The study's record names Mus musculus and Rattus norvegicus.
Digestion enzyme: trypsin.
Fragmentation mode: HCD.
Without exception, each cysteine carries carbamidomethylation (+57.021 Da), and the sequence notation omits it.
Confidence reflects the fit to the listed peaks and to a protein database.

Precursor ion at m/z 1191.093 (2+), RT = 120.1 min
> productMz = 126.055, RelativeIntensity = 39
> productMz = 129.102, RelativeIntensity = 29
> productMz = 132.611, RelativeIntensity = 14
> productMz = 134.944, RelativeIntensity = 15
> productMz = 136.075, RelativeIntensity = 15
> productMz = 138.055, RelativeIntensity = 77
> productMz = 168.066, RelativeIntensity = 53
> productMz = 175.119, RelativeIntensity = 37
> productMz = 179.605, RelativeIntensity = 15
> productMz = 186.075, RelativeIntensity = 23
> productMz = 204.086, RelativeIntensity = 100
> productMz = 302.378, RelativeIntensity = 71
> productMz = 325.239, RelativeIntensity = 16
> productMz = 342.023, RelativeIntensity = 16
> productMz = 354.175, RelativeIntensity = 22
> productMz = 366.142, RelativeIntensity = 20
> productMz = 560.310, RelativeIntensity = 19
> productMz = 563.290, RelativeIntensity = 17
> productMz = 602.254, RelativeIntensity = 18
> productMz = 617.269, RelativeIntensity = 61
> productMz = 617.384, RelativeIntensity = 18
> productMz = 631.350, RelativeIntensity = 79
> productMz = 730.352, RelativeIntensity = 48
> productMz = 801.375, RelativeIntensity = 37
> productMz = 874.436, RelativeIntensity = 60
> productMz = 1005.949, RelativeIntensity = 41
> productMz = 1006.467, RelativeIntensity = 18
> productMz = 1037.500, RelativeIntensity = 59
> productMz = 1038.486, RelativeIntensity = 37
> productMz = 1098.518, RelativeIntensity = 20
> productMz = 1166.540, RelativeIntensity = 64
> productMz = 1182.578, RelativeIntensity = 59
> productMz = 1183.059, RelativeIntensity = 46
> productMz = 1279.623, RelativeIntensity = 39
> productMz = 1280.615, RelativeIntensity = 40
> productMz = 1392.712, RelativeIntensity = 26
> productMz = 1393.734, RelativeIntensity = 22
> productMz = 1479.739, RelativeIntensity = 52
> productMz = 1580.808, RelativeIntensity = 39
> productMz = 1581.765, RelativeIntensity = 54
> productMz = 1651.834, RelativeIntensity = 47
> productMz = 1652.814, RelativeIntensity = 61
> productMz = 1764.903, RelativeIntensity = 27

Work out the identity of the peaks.
imm. Y = 136.075, y(1) = 175.119, b(3)-NH3 = 354.175, y(5) = 560.310, b(5) = 617.269, y(6) = 631.350, b(6) = 730.352, y(9) = 874.436, y(10) = 1037.500, y(10) iso1 = 1038.486, y(11) = 1166.540, parent-NH3(2+) = 1182.578, y(12) = 1279.623, y(12) iso1 = 1280.615, y(13) = 1392.712, y(13) iso1 = 1393.734, y(14) = 1479.739, y(16) = 1651.834, y(16) iso1 = 1652.814, y(17) = 1764.903

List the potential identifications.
{"KNQMDIATSLLEYGADANAVTR": 0.99}

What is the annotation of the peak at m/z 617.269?
m/z 617.269: b(5), the first 5 residues (KNQMD), charge 1+.

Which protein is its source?
Ankyrin-3 (Ank3, G5E8K5, Mus musculus), residues 624 to 645 (shared; other genes: 2).